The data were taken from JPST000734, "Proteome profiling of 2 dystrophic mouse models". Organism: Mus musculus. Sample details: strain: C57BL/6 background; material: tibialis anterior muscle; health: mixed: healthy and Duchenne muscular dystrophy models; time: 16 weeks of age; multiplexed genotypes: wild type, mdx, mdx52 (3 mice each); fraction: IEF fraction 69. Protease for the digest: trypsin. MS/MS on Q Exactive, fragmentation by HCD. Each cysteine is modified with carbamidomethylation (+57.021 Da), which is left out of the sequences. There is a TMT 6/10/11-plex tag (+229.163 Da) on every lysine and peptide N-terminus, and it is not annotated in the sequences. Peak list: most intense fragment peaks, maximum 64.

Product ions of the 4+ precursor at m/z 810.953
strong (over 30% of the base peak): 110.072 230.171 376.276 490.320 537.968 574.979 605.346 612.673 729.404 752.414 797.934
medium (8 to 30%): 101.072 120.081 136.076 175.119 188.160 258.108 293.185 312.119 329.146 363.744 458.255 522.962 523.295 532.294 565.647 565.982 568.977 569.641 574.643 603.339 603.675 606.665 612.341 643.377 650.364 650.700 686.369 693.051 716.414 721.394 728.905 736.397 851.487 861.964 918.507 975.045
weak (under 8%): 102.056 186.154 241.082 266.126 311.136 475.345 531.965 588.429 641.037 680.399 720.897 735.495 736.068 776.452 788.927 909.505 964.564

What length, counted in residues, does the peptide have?
Number of residues: 22.

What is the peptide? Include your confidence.
NNIDKLEGDHQLIQEALVFDNK
Confidence in the match: 99%
Alternatives: none

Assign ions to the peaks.
101.072  Imm-Q
102.056  Imm-E
110.072  Imm-H
120.081  Imm-F
230.171  tag ion
258.108  int QE
266.126  int HQ
311.136  int QEA-H2O
329.146  int QEA
376.276  y1+
458.255  b2+
490.320  y2+
532.294  b10+++
574.979  b11+++
605.346  y3+
612.673  b12+++
643.377  b7++
650.364  b13+++
650.700  b13+++ M+1
686.369  b4+
693.051  b14+++
720.897  b9-NH3++
729.404  b9++
736.068  b15+++
752.414  y4+
788.927  b10-H2O++
797.934  b10++
851.487  y5+
861.964  b11++
909.505  b12-H2O++
918.507  b12++
964.564  y6+
975.045  b13++

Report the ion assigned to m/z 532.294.
m/z 532.294 is due to b10+++, that is, the first 10 residues (NNIDKLEGDH), charge 3+.

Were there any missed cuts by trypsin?
The count is 1, after K5.

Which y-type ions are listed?
y1, y2, y3, y4, y5 and y6.

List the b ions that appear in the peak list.
b2, b4, b7, b9, b10, b11, b12, b13, b14 and b15.